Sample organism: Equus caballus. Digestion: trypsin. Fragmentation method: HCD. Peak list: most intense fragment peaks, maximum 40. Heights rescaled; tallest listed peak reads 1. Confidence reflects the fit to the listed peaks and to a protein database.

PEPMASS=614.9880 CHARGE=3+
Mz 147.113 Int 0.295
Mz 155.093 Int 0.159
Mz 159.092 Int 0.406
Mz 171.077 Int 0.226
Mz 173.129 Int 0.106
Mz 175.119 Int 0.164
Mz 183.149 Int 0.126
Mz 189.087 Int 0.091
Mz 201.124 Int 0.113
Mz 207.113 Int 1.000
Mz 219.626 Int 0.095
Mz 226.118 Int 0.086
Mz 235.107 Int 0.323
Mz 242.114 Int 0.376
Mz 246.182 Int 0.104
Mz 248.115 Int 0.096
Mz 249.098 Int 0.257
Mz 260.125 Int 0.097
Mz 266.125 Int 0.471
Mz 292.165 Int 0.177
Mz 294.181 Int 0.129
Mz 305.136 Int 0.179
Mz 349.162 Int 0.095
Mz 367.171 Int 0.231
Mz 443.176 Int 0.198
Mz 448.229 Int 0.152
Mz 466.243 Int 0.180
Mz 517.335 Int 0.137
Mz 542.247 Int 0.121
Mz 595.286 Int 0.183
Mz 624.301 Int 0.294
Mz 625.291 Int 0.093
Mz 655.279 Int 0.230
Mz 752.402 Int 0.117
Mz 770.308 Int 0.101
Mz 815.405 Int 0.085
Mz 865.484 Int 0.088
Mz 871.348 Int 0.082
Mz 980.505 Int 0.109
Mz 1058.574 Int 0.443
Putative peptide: YASTAYKPSEEVSLAVK [90%]
PTMs: none
Theoretical neutral mass: 1841.9411 Da
Error: +0.6 ppm
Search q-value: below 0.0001
Neutral mass: 1841.942 Da
Order not fixed by the main ion series: Y1-A2, S3-K7, P8-V12, S13-A15
Annotated peaks: 147.11 -> y1 +K, 246.18 -> y2 +V, 517.34 -> y5 +SLA, 1058.57 -> y10, 235.11 -> b2 +YA, 752.40 -> y14-18^2, 207.11 -> a2, 242.11 -> AST-18 internal, 260.13 -> AST internal, 443.18 -> PSEE internal, 542.25 -> PSEEV internal